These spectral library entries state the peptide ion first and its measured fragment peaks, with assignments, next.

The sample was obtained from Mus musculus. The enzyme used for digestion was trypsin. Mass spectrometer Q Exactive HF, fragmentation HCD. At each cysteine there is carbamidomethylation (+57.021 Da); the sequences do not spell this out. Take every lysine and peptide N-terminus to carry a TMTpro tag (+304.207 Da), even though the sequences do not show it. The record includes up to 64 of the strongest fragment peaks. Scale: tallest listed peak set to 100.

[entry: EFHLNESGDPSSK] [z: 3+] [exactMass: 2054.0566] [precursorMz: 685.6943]
581.33(100.00) [b(2)]
722.44(77.69) [y(4)]
359.70(74.32) [b(3)^2]
434.26(56.10) [b(1)]
345.70(53.56)
718.38(46.31) [b(3)]
538.35(33.67) [y(2)]
625.38(30.42) [y(3)]
451.32(26.32) [y(1)]
473.26(21.88) [b(5)^2]
690.39(21.73) [a(3)]
553.33(16.41) [a(2)]
305.21(13.60) [cleaved tag]
416.24(11.43) [b(4)^2]
230.17(11.21)
388.29(8.43)
831.47(8.42) [b(4)]
244.09(8.24) [int NE]
537.78(7.44) [b(6)^2]
157.10(6.35) [int PS-CO]
406.26(5.96) [a(1)]
233.18(5.88)
228.13(5.84) [int LN]
226.08(5.84) [int NE-H2O]
285.13(5.83) [int FH]
185.09(4.93) [int PS]
704.43(4.72) [y(4)-H2O]
580.32(4.46)
450.75(4.46)
251.15(4.43) [int HL]
361.72(4.29) [y(4)^2]
459.26(4.25)
635.37(4.08)
721.43(3.86)
894.49(3.84) [y(6)]
520.34(3.78) [y(2)-H2O]
216.10(3.74) [int NE-CO]
313.11(3.70) [int NES-H2O]
981.52(3.57) [y(7)]
1333.64(3.55) [b(9)]
607.37(3.49) [y(3)-H2O]
803.47(3.35) [a(4)]
402.24(3.31)
667.32(3.21) [b(9)^2]
257.14(3.17) [int FH-CO]
120.08(3.13) [Imm-F]
398.22(3.05) [int FHL]
493.27(2.89)
945.51(2.83) [b(5)]
331.12(2.80) [int NES]
136.06(2.73)
199.07(2.57)
359.19(2.52)
451.28(2.51)
211.11(2.51)
167.08(2.49) [int PS-H2O]
523.78(2.49)
753.32(2.44)
323.23(2.27)
371.12(2.26)
512.26(2.26) [int FHLN]
433.25(2.24)
223.16(2.24) [int HL-CO]
175.12(2.19)
How sure: confident, 99%

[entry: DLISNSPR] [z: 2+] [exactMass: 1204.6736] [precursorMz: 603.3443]
786.45(100.00) [y(7)]
1050.56(48.58)
1045.55(42.30)
255.15(39.43) [y(2)-NH3]
533.33(35.78) [b(2)]
1049.56(33.25)
420.24(32.04) [b(1)]
175.12(31.97) [y(1)]
272.17(29.58) [y(2)]
1048.56(28.85)
305.21(25.88) [cleaved tag]
1044.55(24.48)
230.17(24.39)
646.41(20.16) [b(3)]
323.23(18.23)
451.32(17.53)
158.09(16.55) [y(1)-NH3]
1033.54(15.34)
140.08(11.62)
359.20(11.50) [y(3)]
212.14(10.60)
233.18(10.35)
456.22(9.82) [y(4)-NH3]
560.28(9.70) [y(5)]
342.18(9.34) [y(3)-NH3]
1032.53(9.26)
733.44(9.17) [b(4)]
1027.52(9.14)
388.29(8.72)
673.36(8.72) [y(6)]
136.08(8.67)
1031.53(7.98)
769.42(7.79) [y(7)-NH3]
231.16(7.50)
847.48(7.50) [b(5)]
202.08(7.37) [int SN]
715.43(7.36) [b(4)-H2O]
756.44(7.20)
324.17(7.00)
157.11(6.83) [y(1)-H2O]
167.08(6.48)
390.72(6.46)
433.27(5.86)
618.41(5.38) [a(3)]
1030.53(5.34)
505.33(5.31) [a(2)]
232.18(5.23)
341.19(5.13) [y(3)-H2O]
901.47(4.99)
543.25(4.96) [y(5)-NH3]
139.09(4.91)
392.25(4.75) [a(1)]
322.24(4.72)
521.29(4.60)
934.52(4.59) [b(6)]
768.44(4.56) [y(7)-H2O]
976.52(4.43)
473.25(4.41) [y(4)]
1020.55(4.28)
342.21(4.16)
260.68(4.13)
136.06(4.06)
1026.54(3.95)
195.08(3.91)
How sure: confident, 99%